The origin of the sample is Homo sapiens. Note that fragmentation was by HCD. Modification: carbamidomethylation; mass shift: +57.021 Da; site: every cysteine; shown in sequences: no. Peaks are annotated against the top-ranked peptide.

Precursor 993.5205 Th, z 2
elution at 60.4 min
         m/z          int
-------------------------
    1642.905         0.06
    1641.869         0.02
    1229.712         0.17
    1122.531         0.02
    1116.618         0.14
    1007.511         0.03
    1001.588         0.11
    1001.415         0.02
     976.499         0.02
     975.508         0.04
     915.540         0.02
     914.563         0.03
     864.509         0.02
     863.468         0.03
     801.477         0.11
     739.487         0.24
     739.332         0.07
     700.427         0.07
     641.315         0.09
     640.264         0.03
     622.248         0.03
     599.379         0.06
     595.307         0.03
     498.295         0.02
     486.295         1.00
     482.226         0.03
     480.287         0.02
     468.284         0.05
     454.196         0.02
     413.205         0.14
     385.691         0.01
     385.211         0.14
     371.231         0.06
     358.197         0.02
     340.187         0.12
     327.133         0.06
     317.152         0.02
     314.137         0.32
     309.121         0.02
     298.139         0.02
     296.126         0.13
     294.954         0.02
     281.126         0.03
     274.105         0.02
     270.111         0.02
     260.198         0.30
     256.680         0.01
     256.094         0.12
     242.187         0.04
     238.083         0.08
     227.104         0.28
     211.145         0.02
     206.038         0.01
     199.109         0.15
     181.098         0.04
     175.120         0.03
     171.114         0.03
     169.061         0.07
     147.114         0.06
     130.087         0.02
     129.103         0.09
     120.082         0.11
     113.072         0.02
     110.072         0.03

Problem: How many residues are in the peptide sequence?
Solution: It contains 19 residues.

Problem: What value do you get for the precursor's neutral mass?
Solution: 1985.026 Da, found by subtracting 1.00728 from the m/z and multiplying the difference by 2.

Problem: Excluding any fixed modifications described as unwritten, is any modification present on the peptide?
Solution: No reportable modification.

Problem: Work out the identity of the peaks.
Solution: 129.103 y1-H2O; 130.087 y1-NH3; 147.114 y1; 169.061 b2-H2O; 171.114 internal PT-CO; 181.098 internal PT-H2O; 199.109 internal PT; 211.145 internal IP; 227.104 internal PE; 242.187 y2-H2O; 256.094 b3-H2O; 260.198 y2; 274.105 b3; 296.126 internal PTD-H2O; 314.137 internal PTD; 327.133 b4-H2O; 340.187 internal IPE; 371.231 y3-H2O; 413.205 internal PTDV; 468.284 y4-H2O; 486.295 y4; 599.379 y5; 640.264 b7-H2O; 641.315 internal PTDVLD; 700.427 y6; 739.332 b8-H2O; 801.477 y7; 914.563 y8; 1001.588 y9; 1116.618 y10; 1229.712 y11

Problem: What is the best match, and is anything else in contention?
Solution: EGSAPTDVLDSLTTIPELK
Estimated probability: 99%